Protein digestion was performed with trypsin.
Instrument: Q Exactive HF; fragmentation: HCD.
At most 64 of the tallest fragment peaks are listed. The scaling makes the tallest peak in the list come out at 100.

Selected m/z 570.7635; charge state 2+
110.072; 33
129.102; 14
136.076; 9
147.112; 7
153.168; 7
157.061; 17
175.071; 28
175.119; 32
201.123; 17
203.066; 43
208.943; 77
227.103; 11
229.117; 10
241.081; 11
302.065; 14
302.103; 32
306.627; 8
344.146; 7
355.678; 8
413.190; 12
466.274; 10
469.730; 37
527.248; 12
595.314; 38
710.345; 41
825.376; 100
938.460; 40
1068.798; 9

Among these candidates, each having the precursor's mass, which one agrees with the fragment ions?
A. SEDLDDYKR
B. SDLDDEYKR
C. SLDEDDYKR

B; SDLDDEYKR. In terms of matched b and y ions, the counts are 3 for A, 11 for B and 6 for C.

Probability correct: 99%
Peak annotations: 825.376 = y6+; 203.066 = b2+; 710.345 = y5+; 938.460 = y7+; 595.314 = y4+; 469.730 = y7++; 175.119 = y1+; 175.071 = a2+; 201.123 = int DL-CO; 413.190 = y6++; 527.248 = y8++; 466.274 = y3+; 229.117 = int DL; 136.076 = imm. Y; 355.678 = y5++; 344.146 = int DLD